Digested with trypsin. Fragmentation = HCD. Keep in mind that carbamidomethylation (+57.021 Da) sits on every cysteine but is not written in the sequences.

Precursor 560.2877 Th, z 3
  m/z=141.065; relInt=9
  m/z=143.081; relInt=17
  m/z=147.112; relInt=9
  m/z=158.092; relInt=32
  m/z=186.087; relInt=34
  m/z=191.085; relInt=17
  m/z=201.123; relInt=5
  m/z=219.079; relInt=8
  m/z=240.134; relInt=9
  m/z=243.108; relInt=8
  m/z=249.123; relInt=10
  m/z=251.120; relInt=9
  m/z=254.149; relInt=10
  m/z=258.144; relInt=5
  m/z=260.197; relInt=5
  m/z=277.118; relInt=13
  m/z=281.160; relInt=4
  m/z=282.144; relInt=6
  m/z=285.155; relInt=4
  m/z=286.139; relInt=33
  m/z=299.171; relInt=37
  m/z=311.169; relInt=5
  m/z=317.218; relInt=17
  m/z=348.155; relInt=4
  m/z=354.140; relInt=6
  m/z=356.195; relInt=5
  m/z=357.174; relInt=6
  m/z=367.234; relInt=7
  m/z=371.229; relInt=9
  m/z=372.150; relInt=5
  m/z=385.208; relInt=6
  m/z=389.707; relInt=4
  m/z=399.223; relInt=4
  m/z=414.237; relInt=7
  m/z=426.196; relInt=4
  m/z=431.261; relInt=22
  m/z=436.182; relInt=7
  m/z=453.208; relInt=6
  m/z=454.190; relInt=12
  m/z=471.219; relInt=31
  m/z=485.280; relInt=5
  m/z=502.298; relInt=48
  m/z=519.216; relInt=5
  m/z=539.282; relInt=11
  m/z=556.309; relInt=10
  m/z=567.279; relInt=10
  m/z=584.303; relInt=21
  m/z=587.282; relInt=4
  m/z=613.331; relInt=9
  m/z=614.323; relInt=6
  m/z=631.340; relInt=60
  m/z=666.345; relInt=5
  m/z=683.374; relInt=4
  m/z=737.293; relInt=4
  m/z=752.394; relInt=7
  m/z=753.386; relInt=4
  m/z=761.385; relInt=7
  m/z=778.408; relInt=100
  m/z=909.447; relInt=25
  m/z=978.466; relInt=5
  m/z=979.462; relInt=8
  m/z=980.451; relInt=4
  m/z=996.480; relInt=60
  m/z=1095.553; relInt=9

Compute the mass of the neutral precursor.
Result 1677.841 Da; calc: (m/z − 1.00728) × 3.

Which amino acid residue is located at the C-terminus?
Lysine, K.

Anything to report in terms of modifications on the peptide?
None.

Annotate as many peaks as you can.
- y7, 778.408
- y9, 996.480
- y6, 631.340
- y5, 502.298
- b3, 299.171
- b2, 186.087
- int. IGD, 286.139
- a2, 158.092
- b5, 471.219
- y8, 909.447
- y4, 431.261
- b6, 584.303
- int. SM-CO, 191.085
- y3, 317.218
- int. FE, 277.118
- b5-NH3, 454.190
- int. FE-CO, 249.123
- a6, 556.309
- b6-NH3, 567.279
- y1, 147.112
- y6-H2O, 613.331
- y10, 1095.553
- y9-NH3, 979.462
- int. ANG, 243.108
- int. SM, 219.079
- y4-NH3, 414.237
- b8-H2O, 752.394
- y7-NH3, 761.385
- b3-NH3, 282.144
- b5-H2O, 453.208
- int. GDIV, 385.208
- int. AIGD, 357.174
- b4, 356.195
- y9-H2O, 978.466
- b7-NH3, 666.345
- y2, 260.197
- int. EANG, 372.150
- y7^2, 389.707
- int. NGL, 285.155
- b7, 683.374
- int. IGDI, 399.223
- b3-H2O, 281.160
- int. FEA, 348.155

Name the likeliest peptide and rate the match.
NAIGDIVSMFEANGLK (almost certain)

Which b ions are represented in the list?
b2, b3, b4, b5, b6 and b7.

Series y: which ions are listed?
y1, y2, y3, y4, y5, y6, y7, y8, y9 and y10.

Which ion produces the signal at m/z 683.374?
m/z 683.374: b7, the first 7 residues (NAIGDIV), charge 1+.